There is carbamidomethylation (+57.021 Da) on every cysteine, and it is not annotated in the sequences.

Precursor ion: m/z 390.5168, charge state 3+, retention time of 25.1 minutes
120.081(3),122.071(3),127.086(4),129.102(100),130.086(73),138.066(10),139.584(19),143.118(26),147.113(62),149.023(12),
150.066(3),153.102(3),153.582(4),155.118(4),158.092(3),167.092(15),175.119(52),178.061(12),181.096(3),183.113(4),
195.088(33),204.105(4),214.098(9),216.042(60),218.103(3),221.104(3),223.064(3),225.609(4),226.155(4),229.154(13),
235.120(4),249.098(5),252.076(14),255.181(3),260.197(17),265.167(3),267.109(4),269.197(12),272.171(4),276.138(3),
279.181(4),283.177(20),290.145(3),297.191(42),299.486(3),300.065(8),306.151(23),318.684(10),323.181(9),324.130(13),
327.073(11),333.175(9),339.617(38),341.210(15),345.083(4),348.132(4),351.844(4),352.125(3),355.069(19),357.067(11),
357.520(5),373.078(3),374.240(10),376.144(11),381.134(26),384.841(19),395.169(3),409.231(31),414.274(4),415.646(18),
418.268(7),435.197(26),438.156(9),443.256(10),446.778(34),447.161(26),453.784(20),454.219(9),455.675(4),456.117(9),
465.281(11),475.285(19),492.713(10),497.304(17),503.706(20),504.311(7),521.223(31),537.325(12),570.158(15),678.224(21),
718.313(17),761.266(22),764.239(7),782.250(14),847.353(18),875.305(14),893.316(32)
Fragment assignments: 147.11 y1 +K; 260.20 y2 +I; 374.24 y3 +N; 475.29 y4 +T; 718.31 y5 +Y[Phospho]; 847.35 y6 +E; 492.71 y7++ +H; 521.22 y8++ +G; 323.18 b3 +KGH; 348.13 b5++ +EY[Phospho]; 455.68 b7++ +TN; 129.10 y1-H2O; 130.09 y1-NH3; 306.15 b3-NH3; 153.58 b3-NH3++; 435.20 b4-NH3; 218.10 b4-NH3++; 678.22 b5-NH3; 339.62 b5-NH3++; 893.32 b7-NH3; 447.16 b7-NH3++; 503.71 b8-NH3++; 384.84 p-NH3+++; 324.13 int(GHE); 216.04 Imm-Y(ph)
Best candidate: KGHEY[Phospho]TNIK
Est. probability: 99%
Chemical formula: C48H77N14O18P; Precursor error: +0.7 ppm; Protein's organism: Homo sapiens; Precursor neutral mass: 1168.529 Da; Order not shown by the fragments: none

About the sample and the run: Organism(s): Homo sapiens. The sample: material: cancer cell line. The proteins underwent trypsin digestion. The peptides were measured on Q Exactive Plus.